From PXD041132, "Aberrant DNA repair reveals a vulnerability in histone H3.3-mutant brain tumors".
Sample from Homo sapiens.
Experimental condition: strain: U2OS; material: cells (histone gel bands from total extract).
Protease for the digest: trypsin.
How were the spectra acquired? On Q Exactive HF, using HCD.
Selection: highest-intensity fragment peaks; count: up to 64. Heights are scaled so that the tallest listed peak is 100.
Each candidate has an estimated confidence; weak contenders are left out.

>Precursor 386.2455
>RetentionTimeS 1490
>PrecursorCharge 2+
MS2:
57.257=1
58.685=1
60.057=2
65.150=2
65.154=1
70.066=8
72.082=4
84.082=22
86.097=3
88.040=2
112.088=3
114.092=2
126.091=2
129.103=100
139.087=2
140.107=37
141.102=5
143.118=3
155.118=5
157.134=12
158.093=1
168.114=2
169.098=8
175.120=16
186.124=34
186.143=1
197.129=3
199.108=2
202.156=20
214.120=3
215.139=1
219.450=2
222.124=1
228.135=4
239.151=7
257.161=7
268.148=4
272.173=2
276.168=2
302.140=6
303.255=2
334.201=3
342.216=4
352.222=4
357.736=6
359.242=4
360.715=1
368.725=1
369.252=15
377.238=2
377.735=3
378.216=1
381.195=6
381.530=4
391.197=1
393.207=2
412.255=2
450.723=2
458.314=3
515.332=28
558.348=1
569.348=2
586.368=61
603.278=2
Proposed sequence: GKAGVK[Propionyl]R
Posterior probability: 90%
Elemental formula: C33H62N12O9
Calculated mass: 770.4763 Da
Matched intensity: 44%
Source protein: Heterogeneous nuclear ribonucleoproteins C1/C2 (HNRNPC, P07910)
Precursor neutral mass: 770.476 Da
Stretches of unproven order: none
Assignments: 586.368 -> y5, 186.124 -> b2, 515.332 -> y4, 84.082 -> imm K-NH3, 175.120 -> y1, 169.098 -> b2-NH3, 257.161 -> b3, 239.151 -> b3-H2O, 357.736 -> y6²⁺, 228.135 -> internal AGV, 359.242 -> y2, 72.082 -> imm V, 342.216 -> y2-NH3, 458.314 -> y3, 112.088 -> imm R-NH3, 377.735 -> p-NH3²⁺, 377.238 -> p-H2O²⁺, 412.255 -> internal AGVK[Propionyl], 569.348 -> y5-NH3, 168.114 -> b2-H2O, 158.093 -> y1-NH3